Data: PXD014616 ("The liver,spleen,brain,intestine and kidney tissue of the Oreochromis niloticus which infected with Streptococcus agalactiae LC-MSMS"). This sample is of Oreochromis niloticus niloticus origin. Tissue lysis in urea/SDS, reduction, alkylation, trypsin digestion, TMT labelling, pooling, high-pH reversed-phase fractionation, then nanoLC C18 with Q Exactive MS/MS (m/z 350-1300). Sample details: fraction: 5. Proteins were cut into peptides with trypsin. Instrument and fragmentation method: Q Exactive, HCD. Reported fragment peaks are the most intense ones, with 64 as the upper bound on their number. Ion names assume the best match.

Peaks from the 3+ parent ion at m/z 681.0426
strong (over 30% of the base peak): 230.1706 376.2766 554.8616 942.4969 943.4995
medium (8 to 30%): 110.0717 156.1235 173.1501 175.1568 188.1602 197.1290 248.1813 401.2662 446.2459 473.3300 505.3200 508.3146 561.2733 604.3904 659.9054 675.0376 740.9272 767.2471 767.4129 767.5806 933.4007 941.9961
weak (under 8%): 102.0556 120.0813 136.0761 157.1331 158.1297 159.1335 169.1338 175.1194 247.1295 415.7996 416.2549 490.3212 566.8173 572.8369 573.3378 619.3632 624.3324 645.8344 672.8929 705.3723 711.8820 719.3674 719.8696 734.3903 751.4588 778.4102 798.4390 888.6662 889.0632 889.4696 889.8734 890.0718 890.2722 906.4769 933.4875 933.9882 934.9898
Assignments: 376.2766 y1, 505.3200 y2, 604.3904 y3, 751.4588 y4, 554.8616 y5++, 740.9272 y8++, 798.4390 y9++, 446.2459 b2, 561.2733 b3, 933.4007 b6, 645.8344 b7++, 719.3674 b8++, 675.0376 parent-H2O+++, 102.0556 imm. E, 120.0813 imm. F, 230.1706 intact tag, 719.8696 b8++ M+1
Best match: (tmt)-TDDEQDK(tmt)FVEK(tmt)
Chance of being right: 99%
Lower-ranked matches: nothing close
Elemental formula: C81[13C]12H148N17[15N]3O30 | Calculated mass: 2040.0984 Da | Intensity explained: 38% | Backbone bonds with an ion: 7 of 10 | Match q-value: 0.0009 | Residues the ladder does not order: T1-D2, E4-D6